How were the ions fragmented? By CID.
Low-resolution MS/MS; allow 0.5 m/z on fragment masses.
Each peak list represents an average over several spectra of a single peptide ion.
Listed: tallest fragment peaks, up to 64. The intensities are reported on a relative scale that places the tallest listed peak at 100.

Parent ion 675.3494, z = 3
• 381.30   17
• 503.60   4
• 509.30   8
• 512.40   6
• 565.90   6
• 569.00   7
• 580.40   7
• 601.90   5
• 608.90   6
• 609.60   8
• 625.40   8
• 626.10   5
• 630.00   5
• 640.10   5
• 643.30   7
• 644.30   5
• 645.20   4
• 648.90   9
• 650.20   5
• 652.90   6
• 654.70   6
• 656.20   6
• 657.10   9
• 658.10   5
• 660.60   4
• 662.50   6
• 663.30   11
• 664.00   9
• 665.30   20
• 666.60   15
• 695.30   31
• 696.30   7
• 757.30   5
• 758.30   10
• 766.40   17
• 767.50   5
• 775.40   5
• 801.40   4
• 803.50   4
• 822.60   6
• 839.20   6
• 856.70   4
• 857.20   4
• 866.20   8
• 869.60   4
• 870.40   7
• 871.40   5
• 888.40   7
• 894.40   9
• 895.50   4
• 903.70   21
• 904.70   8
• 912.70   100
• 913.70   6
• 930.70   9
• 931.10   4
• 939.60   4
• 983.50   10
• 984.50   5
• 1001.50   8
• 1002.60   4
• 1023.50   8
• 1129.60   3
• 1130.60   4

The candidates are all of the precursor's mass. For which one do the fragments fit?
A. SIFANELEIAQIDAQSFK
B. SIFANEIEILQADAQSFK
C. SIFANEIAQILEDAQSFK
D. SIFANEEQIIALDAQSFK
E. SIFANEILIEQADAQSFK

E: SIFANEILIEQADAQSFK.

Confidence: 99%
Identified fragments: 912.70 (y16^2), 695.30 (y6), 903.70 (y16-H2O^2), 665.30 (b12^2), 381.30 (y3), 766.40 (y7), 983.50 (b9-H2O), 758.30 (b7-NH3 or b14^2), 894.40 (y8), 930.70 (b17-H2O^2), 1001.50 (b9), 509.30 (y4), 625.40 (y11^2), 1023.50 (y9), 580.40 (y5), 696.30 (y6 iso1), 888.40 (b8), 569.00 (y10^2), 839.20 (y15^2), 512.40 (y9^2), 984.50 (b9-H2O iso1), 767.50 (y7 iso1), 775.40 (b7), 895.50 (y8 iso1), 803.50 (y14^2), 1130.60 (b10), 1002.60 (b9 iso1)